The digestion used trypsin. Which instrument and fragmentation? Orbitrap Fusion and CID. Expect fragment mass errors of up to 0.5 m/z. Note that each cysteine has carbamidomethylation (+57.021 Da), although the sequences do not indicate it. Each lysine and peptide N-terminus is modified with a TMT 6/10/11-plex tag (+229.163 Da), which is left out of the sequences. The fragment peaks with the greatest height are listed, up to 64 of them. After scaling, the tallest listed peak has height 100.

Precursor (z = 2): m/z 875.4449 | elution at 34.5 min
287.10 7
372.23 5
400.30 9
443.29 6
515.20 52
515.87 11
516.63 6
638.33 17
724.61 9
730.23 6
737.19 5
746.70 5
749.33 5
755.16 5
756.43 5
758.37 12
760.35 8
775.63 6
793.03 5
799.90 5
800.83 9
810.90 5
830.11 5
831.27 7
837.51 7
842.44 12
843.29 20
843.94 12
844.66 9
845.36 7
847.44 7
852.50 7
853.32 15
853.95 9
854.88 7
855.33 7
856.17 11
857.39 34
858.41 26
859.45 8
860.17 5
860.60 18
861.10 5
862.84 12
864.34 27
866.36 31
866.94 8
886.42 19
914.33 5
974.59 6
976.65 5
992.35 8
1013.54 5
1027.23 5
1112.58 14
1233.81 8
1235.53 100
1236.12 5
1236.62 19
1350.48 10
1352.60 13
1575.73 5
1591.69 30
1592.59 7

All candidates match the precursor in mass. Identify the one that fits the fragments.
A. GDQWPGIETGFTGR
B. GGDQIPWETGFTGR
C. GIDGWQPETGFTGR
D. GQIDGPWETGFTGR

Answer C: GIDGWQPETGFTGR. Compare the matched b and y ions: 4 for A, 4 for B, 12 for C and 4 for D.

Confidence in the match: 0.99
What each peak is: y6 (638.33), y8 (864.34), y9 (992.35), y11 (1235.53), y12 (1350.48), b1 (287.10), b2 (400.30), b3 (515.20), b5 (758.37), b6 (886.42), b8 (1112.58), b13 (1575.73), y7-18 (749.33), y8-17 (847.44), a2 (372.23), precursor-18^2+ (866.36)